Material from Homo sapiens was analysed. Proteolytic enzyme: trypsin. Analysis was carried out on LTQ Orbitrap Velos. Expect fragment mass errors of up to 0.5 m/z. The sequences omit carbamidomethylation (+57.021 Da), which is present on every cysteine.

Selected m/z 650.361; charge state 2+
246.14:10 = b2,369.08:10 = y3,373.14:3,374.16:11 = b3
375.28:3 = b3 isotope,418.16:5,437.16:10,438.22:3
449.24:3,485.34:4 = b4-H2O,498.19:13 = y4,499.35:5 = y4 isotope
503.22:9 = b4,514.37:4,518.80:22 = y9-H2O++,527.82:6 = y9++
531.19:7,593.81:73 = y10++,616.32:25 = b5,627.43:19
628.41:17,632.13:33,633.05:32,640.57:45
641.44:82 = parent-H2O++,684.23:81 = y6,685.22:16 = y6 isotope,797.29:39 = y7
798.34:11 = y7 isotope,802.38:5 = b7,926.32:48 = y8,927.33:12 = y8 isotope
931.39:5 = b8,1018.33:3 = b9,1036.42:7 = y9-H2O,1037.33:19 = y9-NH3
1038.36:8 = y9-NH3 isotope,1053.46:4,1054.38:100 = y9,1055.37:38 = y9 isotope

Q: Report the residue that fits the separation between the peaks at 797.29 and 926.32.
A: gap=129.03; residue=glutamate (E); residue mass=129.04

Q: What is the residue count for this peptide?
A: 11 residues.

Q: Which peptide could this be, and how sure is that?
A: IK(+4.03)QELGEESTR(+6.02) - 99%

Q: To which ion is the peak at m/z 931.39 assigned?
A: At m/z 931.39: b8, corresponding to the first 8 residues (IKQELGEE), charge 1+.